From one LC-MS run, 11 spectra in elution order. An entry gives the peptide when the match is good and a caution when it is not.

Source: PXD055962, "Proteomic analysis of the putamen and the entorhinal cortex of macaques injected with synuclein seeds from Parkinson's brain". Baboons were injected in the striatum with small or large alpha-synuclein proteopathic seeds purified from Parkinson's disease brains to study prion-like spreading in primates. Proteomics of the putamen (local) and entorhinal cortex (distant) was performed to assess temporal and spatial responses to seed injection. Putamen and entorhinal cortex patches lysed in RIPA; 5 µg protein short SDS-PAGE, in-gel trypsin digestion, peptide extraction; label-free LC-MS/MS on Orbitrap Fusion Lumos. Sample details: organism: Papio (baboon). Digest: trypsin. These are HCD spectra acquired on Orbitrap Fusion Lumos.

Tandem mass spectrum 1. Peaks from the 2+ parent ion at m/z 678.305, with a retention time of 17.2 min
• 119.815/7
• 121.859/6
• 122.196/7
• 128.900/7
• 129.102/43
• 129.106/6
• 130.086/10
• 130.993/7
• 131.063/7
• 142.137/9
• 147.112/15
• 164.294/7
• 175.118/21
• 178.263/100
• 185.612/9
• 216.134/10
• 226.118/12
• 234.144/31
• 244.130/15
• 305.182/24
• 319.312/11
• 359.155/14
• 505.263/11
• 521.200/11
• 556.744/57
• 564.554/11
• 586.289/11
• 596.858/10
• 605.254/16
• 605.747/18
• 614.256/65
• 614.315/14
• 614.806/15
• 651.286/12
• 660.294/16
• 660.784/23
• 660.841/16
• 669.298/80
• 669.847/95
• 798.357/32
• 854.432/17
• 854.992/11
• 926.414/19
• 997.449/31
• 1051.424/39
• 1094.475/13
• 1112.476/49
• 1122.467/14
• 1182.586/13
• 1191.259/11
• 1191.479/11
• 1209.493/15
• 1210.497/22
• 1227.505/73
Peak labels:
y1 +K 147.112
y2 +S 234.144
y3 +A 305.182
y5 +AE 505.263
y8 +AAE[+21.9819] 798.357
y9 +Q 926.414
y10 +A 997.449
y11 +D 1112.476
y11^2 556.744
y12 +D 1227.505
y12^2 614.256
b2 +KD 244.130
b3 +D 359.155
b10 1051.424
b11 +A 1122.467
b12 +S 1209.493
b12^2 605.254
y1-H2O 129.102
y1-NH3 130.086
y11-H2O 1094.475
y12-NH3^2 605.747
b2-H2O 226.118
b12-H2O 1191.479
a2 216.134
precursor-H2O^2 669.298
b12+i 1210.497
Interpretation: KDDAQAAEAEASK, carrying a sodium ion in place of a proton (+21.982 Da) at an undetermined site
Confidence: probable

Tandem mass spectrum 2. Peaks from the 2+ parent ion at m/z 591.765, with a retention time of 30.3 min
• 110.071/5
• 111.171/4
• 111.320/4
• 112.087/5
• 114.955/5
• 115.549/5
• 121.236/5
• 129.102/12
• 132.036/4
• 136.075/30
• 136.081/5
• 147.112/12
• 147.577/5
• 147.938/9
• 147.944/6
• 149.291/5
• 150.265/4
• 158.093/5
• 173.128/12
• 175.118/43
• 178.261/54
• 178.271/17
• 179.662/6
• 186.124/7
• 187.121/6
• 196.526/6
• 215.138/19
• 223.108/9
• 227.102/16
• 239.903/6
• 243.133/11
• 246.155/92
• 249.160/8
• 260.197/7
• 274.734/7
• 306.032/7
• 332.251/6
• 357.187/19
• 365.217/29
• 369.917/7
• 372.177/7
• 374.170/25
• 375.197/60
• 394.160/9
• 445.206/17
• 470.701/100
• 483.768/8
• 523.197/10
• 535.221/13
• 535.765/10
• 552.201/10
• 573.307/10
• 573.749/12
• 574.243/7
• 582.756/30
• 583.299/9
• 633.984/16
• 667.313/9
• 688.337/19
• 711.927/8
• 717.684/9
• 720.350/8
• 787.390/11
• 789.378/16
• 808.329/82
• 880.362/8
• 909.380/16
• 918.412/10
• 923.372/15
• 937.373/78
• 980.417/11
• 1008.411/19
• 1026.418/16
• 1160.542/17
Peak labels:
y1 +R 175.118
y2 +A 246.155
y3 +E 375.197
y7 789.378
y8^2 +E[+21.9819] 470.701
y9^2 +E 535.221
b2 +IE 243.133
b3 +E[+21.9819] 394.160
b4 +E 523.197
b7 +LGD 808.329
b8 +E 937.373
b9 +A 1008.411
y1-NH3 158.093
y3-H2O 357.187
y8-NH3 923.372
a2 215.138
a8 909.380
a9 980.417
precursor-H2O^2 582.756
imm. R-NH3 112.087
Interpretation: IEEELGDEAR + a sodium ion in place of a proton (+21.982 Da) (site open)
Confidence: probable

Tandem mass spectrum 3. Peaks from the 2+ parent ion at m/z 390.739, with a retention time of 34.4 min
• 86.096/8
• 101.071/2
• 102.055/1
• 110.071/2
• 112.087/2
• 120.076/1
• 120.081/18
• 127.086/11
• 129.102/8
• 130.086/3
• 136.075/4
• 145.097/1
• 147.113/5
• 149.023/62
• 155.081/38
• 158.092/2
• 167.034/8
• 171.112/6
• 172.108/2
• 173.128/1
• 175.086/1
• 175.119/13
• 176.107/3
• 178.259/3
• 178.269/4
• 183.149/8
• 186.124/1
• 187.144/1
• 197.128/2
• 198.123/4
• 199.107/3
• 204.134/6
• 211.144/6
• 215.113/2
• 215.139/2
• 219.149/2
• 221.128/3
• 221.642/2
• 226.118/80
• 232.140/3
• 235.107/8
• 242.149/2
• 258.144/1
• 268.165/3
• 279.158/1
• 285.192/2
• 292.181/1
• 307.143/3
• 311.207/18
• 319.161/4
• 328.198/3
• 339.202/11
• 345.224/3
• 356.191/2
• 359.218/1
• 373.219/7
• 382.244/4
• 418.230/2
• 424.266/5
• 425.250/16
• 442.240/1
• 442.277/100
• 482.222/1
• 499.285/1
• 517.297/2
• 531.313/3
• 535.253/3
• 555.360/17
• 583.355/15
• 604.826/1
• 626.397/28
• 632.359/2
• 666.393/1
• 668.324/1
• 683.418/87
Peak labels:
y1 +R 175.119
y2 +G 232.140
y3 +L 345.224
y4 +P 442.277
y4^2 221.642
y5 +L 555.360
y6 +A 626.397
y7 +G 683.418
b2 +PG 155.081
b3 +A 226.118
b4 +L 339.202
y1-NH3 158.092
y2-NH3 215.113
y3-NH3 328.198
y4-H2O 424.266
y4-NH3 425.250
y7-NH3 666.393
a2 127.086
a3 198.123
a4 311.207
int(LG) 171.112
int(LP-CO) 183.149
int(LP) 211.144
int(GAL) 242.149
int(PLG) 268.165
imm. L/I 86.096
imm. R-NH3 112.087
Interpretation: PGALPLGR
Confidence: secure
Mods: none
Elemental formula: C35H61N11O9
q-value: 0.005
Peptide ends: one end was not made by the enzyme

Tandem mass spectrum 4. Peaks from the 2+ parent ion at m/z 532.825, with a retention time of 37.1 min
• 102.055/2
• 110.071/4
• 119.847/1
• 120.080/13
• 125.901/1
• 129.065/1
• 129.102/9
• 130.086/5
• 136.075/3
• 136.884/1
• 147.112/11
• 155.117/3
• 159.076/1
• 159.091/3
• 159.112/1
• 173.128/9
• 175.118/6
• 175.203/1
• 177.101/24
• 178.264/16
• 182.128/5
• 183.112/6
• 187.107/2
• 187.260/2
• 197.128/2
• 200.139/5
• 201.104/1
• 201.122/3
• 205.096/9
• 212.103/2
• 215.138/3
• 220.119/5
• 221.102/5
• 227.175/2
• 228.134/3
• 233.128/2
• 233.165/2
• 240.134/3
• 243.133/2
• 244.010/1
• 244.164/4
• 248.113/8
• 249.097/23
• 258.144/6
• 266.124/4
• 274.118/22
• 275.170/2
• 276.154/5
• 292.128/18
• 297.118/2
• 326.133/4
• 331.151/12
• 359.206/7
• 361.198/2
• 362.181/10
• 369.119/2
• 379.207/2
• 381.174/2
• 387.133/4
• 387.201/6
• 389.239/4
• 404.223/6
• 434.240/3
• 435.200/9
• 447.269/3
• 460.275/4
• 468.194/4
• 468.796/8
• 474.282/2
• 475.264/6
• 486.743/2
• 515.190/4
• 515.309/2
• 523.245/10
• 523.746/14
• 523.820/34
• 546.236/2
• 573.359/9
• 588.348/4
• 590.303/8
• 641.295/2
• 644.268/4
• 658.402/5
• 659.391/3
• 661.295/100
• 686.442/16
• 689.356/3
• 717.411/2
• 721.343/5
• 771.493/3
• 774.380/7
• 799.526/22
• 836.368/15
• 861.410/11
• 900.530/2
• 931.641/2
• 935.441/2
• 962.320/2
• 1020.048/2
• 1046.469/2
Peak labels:
y1 +K 147.112
y2 +E 276.154
y3 +L 389.239
y4 +A 460.275
y5 +L 573.359
y6 +L 686.442
y7 +I 799.526
y8^2 +H 468.796
b2 +QH 266.124
b3 +I 379.207
y1-H2O 129.102
y1-NH3 130.086
y2-H2O 258.144
b2-H2O 248.113
b2-NH3 249.097
b3-H2O 361.198
b3-NH3 362.181
b4-H2O 474.282
b4-NH3 475.264
b5-NH3 588.348
b6-H2O 658.402
b6-NH3 659.391
b8-H2O 900.530
precursor-H2O^2 523.820
imm. E 102.055
imm. H 110.071
Interpretation: QHILLALEK
Confidence: favoured

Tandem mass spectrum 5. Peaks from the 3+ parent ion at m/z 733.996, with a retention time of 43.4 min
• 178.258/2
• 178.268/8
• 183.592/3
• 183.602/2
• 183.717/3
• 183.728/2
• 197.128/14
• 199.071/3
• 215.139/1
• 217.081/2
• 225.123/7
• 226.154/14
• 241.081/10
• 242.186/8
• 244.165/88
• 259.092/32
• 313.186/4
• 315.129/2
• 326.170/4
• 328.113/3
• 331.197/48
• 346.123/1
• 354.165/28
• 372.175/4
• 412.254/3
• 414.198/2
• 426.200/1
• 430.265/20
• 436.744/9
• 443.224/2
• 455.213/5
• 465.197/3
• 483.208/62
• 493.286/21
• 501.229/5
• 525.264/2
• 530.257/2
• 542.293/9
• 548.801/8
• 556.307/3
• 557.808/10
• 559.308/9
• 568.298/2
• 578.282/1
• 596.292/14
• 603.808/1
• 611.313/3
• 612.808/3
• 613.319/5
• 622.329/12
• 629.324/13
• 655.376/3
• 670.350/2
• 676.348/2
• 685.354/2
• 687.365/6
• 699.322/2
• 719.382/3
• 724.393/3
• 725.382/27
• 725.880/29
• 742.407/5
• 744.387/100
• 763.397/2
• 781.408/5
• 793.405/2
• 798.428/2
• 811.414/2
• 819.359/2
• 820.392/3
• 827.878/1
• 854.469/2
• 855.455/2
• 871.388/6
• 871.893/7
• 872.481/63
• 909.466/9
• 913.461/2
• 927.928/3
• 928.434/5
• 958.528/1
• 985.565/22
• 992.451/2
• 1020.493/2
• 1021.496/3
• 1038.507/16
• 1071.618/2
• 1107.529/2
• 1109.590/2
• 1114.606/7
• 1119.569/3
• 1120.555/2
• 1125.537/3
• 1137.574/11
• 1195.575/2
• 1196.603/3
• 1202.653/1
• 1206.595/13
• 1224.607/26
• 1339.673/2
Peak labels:
y6 676.348
y10 1195.575
y12^2 +SD 699.322
y14^2 +QE 827.878
y15^2 +S 871.388
y16^2 +L 927.928
y17^2 +E 992.451
b2 +DT 217.081
b3 +E 346.123
y14-NH3^2 819.359
b2-H2O 199.071
b3-H2O 328.113
y15^2+i 871.893
y16^2+i 928.434
Interpretation: DTELSQESDFKEN[+0.9840]GITEEK
Confidence: uncertain

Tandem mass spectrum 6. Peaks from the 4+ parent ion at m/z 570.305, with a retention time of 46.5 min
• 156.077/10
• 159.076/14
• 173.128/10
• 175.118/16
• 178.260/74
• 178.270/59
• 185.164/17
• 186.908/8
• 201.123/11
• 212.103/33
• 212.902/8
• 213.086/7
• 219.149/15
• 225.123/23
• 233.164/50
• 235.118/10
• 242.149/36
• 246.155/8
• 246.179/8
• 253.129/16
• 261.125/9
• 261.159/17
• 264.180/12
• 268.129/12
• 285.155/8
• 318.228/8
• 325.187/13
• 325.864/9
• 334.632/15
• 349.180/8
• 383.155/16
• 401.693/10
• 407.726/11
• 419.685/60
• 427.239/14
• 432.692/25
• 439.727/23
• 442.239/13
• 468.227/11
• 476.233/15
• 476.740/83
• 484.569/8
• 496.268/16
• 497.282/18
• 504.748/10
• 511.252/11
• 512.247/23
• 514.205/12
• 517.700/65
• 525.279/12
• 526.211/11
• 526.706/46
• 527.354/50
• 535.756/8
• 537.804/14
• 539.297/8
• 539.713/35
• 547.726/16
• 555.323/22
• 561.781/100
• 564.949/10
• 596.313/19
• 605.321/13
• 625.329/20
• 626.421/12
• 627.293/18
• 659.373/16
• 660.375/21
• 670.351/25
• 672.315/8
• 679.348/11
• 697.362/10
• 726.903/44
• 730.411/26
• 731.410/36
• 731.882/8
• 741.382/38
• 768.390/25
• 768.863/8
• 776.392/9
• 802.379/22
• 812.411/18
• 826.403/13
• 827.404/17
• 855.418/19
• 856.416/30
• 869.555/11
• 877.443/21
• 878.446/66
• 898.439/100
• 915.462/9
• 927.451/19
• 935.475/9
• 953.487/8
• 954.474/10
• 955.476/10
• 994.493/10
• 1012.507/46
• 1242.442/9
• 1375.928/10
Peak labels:
y5 527.354
y5^2 264.180
y6 +V 626.421
y14^2 726.903
b5 525.279
b6 +A 596.313
b7 +T 697.362
b7^2 349.180
b8 +E 826.403
b3-H2O^2 156.077
b7-H2O 679.348
a5 497.282
Interpretation: N[+0.9840]RGPVATEPDKDQGSVVPGLLK
Confidence: probable
Mods: deamidation on N1
Elemental formula: C98H164N28O34
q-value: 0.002

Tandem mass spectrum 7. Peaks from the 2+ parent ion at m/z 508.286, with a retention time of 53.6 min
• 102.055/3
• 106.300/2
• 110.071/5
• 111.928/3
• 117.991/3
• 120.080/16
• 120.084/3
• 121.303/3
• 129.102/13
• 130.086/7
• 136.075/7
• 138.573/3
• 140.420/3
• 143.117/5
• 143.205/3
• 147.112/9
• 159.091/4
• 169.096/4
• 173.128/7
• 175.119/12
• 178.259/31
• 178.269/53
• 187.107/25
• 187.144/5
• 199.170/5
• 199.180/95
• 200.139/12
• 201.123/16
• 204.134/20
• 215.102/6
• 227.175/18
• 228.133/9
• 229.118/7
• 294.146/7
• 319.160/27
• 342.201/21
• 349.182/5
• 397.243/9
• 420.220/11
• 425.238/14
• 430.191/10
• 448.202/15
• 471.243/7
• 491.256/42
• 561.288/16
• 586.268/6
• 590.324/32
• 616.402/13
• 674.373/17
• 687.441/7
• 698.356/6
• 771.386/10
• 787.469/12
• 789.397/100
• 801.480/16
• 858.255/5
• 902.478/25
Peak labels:
y1 +K 147.112
y2 +G 204.134
y3 +N[+0.9840] 319.160
y4 +E 448.202
y5 +L 561.288
y6 +L 674.373
y7 +D 789.397
y8 +I 902.478
b2 +II 227.175
b3 +D 342.201
y1-H2O 129.102
y1-NH3 130.086
y2-NH3 187.107
y4-H2O 430.191
y7-H2O 771.386
a2 199.180
int(ID-CO) 201.123
int(ID) 229.118
int(DLLE) 471.243
imm. E 102.055
Interpretation: IIDLLEN[+0.9840]GK
Confidence: secure
Mods: deamidation on N7
Elemental formula: C45H78N10O16
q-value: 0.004

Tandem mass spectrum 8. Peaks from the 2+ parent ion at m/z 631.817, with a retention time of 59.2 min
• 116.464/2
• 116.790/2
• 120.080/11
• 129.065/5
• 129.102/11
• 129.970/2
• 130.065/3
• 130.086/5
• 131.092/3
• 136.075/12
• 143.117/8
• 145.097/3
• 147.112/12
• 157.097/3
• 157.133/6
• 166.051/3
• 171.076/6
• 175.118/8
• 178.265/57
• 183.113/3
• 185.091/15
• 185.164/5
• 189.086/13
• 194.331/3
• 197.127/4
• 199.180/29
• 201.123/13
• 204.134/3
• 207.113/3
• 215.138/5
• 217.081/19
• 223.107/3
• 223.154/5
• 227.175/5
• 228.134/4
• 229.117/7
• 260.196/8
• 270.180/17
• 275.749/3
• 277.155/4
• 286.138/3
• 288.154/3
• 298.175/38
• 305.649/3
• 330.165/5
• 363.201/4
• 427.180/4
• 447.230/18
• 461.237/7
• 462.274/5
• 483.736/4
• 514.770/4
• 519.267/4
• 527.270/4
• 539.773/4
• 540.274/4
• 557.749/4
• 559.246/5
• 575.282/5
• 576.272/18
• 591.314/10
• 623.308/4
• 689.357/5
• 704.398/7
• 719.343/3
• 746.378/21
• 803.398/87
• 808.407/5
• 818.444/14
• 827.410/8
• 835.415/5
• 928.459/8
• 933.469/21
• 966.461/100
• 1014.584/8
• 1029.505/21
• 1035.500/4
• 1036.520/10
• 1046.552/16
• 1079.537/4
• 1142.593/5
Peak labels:
y1 +K 147.112
y2 +I 260.196
y4 +MA 462.274
y5 +E 591.314
y6 +L 704.398
y7 +N 818.444
y8 +N[+0.9840] 933.469
y9 +L 1046.552
b2 +TD 217.081
b3 +L 330.165
y1-H2O 129.102
y1-NH3 130.086
y9-H2O^2 514.770
b4-H2O 427.180
a2 189.086
precursor-NH3^2 623.308
Interpretation: TDLN[+0.9840]NLEMAIK
Confidence: secure
Mods: deamidation on N4
Elemental formula: C53H91N13O20S
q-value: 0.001

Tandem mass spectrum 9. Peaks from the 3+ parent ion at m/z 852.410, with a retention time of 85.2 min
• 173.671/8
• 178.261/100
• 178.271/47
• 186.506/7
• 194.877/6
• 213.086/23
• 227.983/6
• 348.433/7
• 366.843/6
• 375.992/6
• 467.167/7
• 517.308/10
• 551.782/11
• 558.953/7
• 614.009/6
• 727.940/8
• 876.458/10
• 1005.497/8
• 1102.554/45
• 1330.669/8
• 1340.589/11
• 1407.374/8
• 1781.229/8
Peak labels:
y5 517.308
y8 +MLD 876.458
y9 +E 1005.497
y10 +P 1102.554
y10^2 551.782
y12 +DL 1330.669
b12 1340.589
Interpretation: DFYKN[+0.9840]GTVMAPDLPEMLDLAGTR
Confidence: probable
Mods: deamidation on N5
Elemental formula: C112H175N27O37S2

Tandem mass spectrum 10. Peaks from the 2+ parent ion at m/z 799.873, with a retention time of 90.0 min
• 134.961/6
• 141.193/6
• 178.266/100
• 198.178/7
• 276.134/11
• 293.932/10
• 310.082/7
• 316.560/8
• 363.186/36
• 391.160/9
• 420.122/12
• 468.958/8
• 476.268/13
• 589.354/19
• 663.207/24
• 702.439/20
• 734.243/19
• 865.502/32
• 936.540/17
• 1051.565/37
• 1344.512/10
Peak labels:
y3 +SEK 363.186
y4 +L 476.268
y5 +L 589.354
y6 +I 702.439
y7 +Y 865.502
y8 +A 936.540
y9 +D 1051.565
b3 +C[+39.9949]EF 420.122
b5 +QD 663.207
b6 +A 734.243
int(FQ) 276.134
int(FQD) 391.160
Interpretation: C[+39.9949]EFQDAYILLSEK
Confidence: favoured

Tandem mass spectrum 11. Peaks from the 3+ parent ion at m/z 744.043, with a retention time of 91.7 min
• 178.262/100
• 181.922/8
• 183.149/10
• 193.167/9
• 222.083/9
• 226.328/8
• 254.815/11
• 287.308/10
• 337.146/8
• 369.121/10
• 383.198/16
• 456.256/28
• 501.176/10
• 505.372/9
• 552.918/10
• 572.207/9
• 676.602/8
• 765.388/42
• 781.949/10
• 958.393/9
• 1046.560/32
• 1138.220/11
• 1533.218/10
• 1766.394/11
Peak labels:
y4 456.256
y7 +PPD 765.388
y7^2 383.198
y10 +PLA 1046.560
b6 501.176
b7 +A 572.207
b11 958.393
b4-H2O 369.121
Interpretation: C[+39.9949]VGSGGATEGVLLPLAPPDPSPR
Confidence: outside chance